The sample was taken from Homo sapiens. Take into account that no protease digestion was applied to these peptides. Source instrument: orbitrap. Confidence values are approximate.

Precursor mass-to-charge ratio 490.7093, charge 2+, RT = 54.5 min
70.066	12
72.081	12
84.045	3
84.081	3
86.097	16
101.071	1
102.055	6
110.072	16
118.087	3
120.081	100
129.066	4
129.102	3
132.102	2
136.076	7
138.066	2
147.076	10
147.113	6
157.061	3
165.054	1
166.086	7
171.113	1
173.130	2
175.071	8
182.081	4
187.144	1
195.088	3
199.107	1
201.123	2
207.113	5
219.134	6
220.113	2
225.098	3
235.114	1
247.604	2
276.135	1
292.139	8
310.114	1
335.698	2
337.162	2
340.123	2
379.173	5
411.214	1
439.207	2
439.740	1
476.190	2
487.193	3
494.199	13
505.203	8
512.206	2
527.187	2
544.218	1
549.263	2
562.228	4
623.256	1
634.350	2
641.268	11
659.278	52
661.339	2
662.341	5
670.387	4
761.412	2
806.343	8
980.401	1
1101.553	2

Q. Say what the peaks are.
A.
y1	166.086
y4	505.203
y5	562.228
y6	659.278
y7	806.343
b2	175.071
y4-H2O	487.193
y5-H2O	544.218
y6-H2O	641.268
b2-H2O	157.061
a2	147.076
internal GH	195.088
internal HS	225.098
internal PGH	292.139
internal HSD	340.123
internal PGHS	379.173
internal FPGH	439.207
internal PGHSD	494.199
Imm-P	70.066
Imm-H	110.072
Imm-F	120.081

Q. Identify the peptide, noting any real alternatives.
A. SSFPGHSDF, confident, 99%

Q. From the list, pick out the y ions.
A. y1, y4, y5, y6 and y7.

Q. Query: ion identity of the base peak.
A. m/z: 120.081 | Ion: Imm-F | Description: the immonium ion of phenylalanine

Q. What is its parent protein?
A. DnaJ homolog subfamily B member 2 (DNAJB2, P25686), residues 142 to 150.

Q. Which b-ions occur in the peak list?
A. b2.